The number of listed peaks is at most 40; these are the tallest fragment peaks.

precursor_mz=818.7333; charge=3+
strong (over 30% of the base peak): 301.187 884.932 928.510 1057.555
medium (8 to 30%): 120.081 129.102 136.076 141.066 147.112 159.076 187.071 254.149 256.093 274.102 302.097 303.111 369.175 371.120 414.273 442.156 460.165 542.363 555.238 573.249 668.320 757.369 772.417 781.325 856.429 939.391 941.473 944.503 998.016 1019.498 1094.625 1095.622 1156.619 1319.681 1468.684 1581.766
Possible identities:
#1 ADDGTLLGMNFYVEGVDDKLPGK (prob. 99%)
Molecular formula: C108H168N26O37S | Precursor mass error: -0.2 ppm | Matched intensity: 77% | Bonds covered: 15 of 22
Ion assignments: 301.19 [y(3)], 884.93 [y(16)²⁺], 1057.56 [y(10)], 928.51 [y(9)], 941.47 [y(17)²⁺], 1156.62 [y(11)], 136.08 [immonium Y], 555.24 [b(6)-H2O], 187.07 [b(2)], 442.16 [b(5)-H2O], 1319.68 [y(12)], 120.08 [immonium F], 159.08 [a(2)], 573.25 [b(6)], 274.10 [a(3)], 772.42 [y(7)], 998.02 [y(18)²⁺], 856.43 [y(15)²⁺], 129.10 [y(1)-H2O], 460.17 [b(5)], 302.10 [b(3)], 414.27 [y(4)], 668.32 [b(7)-H2O], 303.11 [int. GMN], 542.36 [y(5)], 147.11 [y(1)]

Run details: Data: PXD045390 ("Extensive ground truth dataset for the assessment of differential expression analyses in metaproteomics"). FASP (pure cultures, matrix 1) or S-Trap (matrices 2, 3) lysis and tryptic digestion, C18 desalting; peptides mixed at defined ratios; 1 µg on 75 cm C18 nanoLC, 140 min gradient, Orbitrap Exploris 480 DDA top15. Protease: trypsin. Fragment spectra were generated by HCD and measured on Orbitrap Exploris 480.